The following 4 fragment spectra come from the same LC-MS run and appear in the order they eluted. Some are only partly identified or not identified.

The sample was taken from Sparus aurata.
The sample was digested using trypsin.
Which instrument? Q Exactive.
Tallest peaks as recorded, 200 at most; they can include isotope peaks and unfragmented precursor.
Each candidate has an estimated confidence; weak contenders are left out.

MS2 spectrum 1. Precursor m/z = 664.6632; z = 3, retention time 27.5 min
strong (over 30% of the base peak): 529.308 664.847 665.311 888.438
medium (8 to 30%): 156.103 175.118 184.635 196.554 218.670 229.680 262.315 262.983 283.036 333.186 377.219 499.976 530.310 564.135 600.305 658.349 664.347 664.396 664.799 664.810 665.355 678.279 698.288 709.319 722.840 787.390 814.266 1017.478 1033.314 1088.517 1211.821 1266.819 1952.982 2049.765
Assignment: KVN(+0.98)GNHGPVAETEEPVTGR - 0.75; alternatively KVNGN(+0.98)HGPVAETEEPVTGR - 0.15
From protein: Phenylalanine-4-hydroxylase (PAH, A0A671WTF0); Organism: Sparus aurata; Measured neutral mass: 1990.968 Da
Assigned peaks, assuming the first: 175.118: y1; 333.186: y3; 529.308: y5; 658.349: y6; 787.390: y7; 888.438: y8; 1017.478: y9; 1088.517: y10; 530.310: y5 isotope

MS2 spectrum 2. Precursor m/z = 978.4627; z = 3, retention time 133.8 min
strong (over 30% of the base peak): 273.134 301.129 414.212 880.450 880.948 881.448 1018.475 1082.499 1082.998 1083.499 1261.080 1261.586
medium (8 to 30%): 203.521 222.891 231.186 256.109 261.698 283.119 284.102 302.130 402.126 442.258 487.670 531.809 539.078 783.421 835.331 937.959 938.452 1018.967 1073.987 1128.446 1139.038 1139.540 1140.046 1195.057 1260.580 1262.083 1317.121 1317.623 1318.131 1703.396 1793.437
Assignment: NWIDQIEC(+57.02)N(+0.98)GLESTLAQC(+57.02)PQRPFR - 0.90
From protein: Soluble scavenger receptor cysteine-rich domain-containing protein SSC5D (LOC115573554, A0A671VY82); Organism: Sparus aurata; Measured neutral mass: 2932.366 Da
Assigned peaks: 880.450: y15++; 937.959: y16++; 1082.499: y18++; 1139.038: y19++; 1260.580: y21++; 1317.121: y22++; 301.129: b2; 414.212: b3; 783.421: y6-NH3; 1073.987: y18-NH3++; 283.119: b2-H2O; 284.102: b2-NH3; 273.134: a2; 302.130: b2 isotope; 880.948: y15++ isotope; 881.448: y15++ 2nd isotope; 1082.998: y18++ isotope; 1083.499: y18++ 2nd isotope; 1139.540: y19++ isotope; 1140.046: y19++ 2nd isotope; 1261.080: y21++ isotope; 1261.586: y21++ 2nd isotope; 1262.083: y21++ 3rd isotope; 1317.623: y22++ isotope; 1318.131: y22++ 2nd isotope

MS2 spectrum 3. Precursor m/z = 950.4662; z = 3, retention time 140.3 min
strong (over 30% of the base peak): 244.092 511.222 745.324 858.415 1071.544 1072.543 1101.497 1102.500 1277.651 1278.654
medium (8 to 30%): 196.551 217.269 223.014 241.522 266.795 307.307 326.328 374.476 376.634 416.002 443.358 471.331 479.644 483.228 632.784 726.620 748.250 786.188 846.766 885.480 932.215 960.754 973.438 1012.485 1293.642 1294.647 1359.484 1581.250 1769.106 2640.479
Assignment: RAEMAN(+0.98)AIDQYVSNTIGEGPDLAVWK - 0.80
Measured neutral mass: 2848.377 Da
Assigned peaks: 885.480: y8; 1071.544: y10; 745.324: b7; 858.415: b8; 973.438: b9; 1101.497: b10; 632.784: b11++; 244.092: int(GEG); 1072.543: y10 isotope; 1102.500: b10 isotope

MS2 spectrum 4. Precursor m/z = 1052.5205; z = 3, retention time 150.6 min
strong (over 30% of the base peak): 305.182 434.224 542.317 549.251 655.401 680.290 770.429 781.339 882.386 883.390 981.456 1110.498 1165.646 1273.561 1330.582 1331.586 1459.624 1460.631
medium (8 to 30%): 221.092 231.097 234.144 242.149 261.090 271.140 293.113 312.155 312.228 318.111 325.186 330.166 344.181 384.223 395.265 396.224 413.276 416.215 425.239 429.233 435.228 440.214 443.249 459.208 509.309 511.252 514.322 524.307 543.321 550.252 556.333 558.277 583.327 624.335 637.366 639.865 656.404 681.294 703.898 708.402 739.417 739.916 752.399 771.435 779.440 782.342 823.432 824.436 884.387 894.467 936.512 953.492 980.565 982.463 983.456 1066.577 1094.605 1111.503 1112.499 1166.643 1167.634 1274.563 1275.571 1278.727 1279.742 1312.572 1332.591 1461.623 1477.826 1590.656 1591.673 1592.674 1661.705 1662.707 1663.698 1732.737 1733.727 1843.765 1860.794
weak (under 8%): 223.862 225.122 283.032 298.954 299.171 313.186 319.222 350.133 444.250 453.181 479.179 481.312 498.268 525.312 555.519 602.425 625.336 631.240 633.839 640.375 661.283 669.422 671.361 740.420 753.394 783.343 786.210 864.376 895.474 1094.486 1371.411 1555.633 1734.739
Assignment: VIVTEIDPINALQAAM(+15.99)EGYEVTTMDEASK selected as M+1 - 0.90
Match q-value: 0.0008; From protein: adenosylhomocysteinase (AHCY, A0A671US62); Organism: Sparus aurata; Measured neutral mass: 3154.540 Da (M+1 peak)
Assigned peaks: 234.144: y2; 305.182: y3; 434.224: y4; 549.251: y5; 680.290: y6; 781.339: y7; 882.386: y8; 981.456: y9; 1110.498: y10; 1273.561: y11; 1330.582: y12; 1459.624: y13; 312.228: b3; 413.276: b4; 542.317: b5; 655.401: b6; 770.429: b7; 980.565: b9; 1094.605: b10; 1165.646: b11; 1278.727: b12; 1477.826: b14; 416.215: y4-H2O; 864.376: y8-H2O; 1312.572: y12-H2O; 395.265: b4-H2O; 524.307: b5-H2O; 514.322: a5; 221.092: int(GY); 231.097: int(TE); 242.149: int(LQ); 271.140: int(QAA); 293.113: int(YE); 299.171: int(INA); 312.155: int(VTE-H2O); 313.186: int(ALQ); 325.186: int(PIN); 330.166: int(VTE); 344.181: int(TEI); 350.133: int(EGY); 384.223: int(ALQA); 396.224: int(PINA); 440.214: int(DPIN); 443.249: int(IVTE); 459.208: int(TEID); 479.179: int(EGYE); 509.309: int(PINAL); 637.366: int(PINALQ); 435.228: y4 isotope; 444.250: int(IVTE) isotope; 525.312: b5-H2O isotope; 543.321: b5 isotope; 550.252: y5 isotope; 656.404: b6 isotope; 681.294: y6 isotope; 771.435: b7 isotope; 782.342: y7 isotope; 783.343: y7 2nd isotope; 883.390: y8 isotope; 884.387: y8 2nd isotope; 982.463: y9 isotope; 1111.503: y10 isotope; 1112.499: y10 2nd isotope; 1166.643: b11 isotope; 1274.563: y11 isotope; 1275.571: y11 2nd isotope; 1279.742: b12 isotope; 1331.586: y12 isotope; 1332.591: y12 2nd isotope; 1460.631: y13 isotope; 1461.623: y13 2nd isotope